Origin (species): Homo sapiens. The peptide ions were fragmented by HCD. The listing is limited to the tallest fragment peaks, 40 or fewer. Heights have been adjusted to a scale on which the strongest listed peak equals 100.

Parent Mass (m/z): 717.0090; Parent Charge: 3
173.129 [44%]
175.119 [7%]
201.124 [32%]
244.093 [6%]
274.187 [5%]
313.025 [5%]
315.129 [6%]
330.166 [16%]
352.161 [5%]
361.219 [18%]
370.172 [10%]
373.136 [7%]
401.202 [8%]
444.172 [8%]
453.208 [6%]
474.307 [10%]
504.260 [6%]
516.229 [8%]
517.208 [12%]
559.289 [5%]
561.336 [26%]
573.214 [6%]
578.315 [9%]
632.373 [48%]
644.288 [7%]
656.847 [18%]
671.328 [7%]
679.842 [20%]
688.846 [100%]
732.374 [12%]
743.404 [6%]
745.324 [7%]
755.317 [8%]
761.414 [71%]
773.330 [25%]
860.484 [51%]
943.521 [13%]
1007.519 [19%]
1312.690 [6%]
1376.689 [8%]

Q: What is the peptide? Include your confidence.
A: SLEADQEPGSQM(+15.99)VEASLSVR - very strong

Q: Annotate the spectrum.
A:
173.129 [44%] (a2)
175.119 [7%] (y1)
201.124 [32%] (b2)
244.093 [6%] (internal-DQ)
274.187 [5%] (y2)
313.025 [5%] (unassigned)
315.129 [6%] (internal-ADQ)
330.166 [16%] (b3)
352.161 [5%] (unassigned)
361.219 [18%] (y3)
370.172 [10%] (internal-PGSQ)
373.136 [7%] (internal-DQE)
401.202 [8%] (b4)
444.172 [8%] (internal-EADQ)
453.208 [6%] (unassigned)
474.307 [10%] (y4)
504.260 [6%] (y9^2)
516.229 [8%] (b5)
517.208 [12%] (internal-PGSQM(+15.99))
559.289 [5%] (y10-H2O^2)
561.336 [26%] (y5)
573.214 [6%] (unassigned)
578.315 [9%] (unassigned)
632.373 [48%] (y6)
644.288 [7%] (b6)
656.847 [18%] (y13-CH4SO^2)
671.328 [7%] (unassigned)
679.842 [20%] (y13-H2O^2)
688.846 [100%] (y13^2)
732.374 [12%] (unassigned)
743.404 [6%] (y7-H2O)
745.324 [7%] (unassigned)
755.317 [8%] (b7-H2O)
761.414 [71%] (y7)
773.330 [25%] (b7)
860.484 [51%] (y8)
943.521 [13%] (y9-CH4SO)
1007.519 [19%] (y9)
1312.690 [6%] (y13-CH4SO)
1376.689 [8%] (y13)

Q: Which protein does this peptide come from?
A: Kallikrein-4 (KLK4, Q9Y5K2), residues 85 to 104.

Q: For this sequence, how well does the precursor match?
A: The computed m/z is 717.0074; the error is therefore +2.2 ppm.

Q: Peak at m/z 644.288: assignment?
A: That's b6 at m/z 644.288, in other words the first 6 residues (SLEADQ), charge 1+.

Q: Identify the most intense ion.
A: m/z 688.846: y13^2, the last 13 residues (PGSQMVEASLSVR), charge 2+.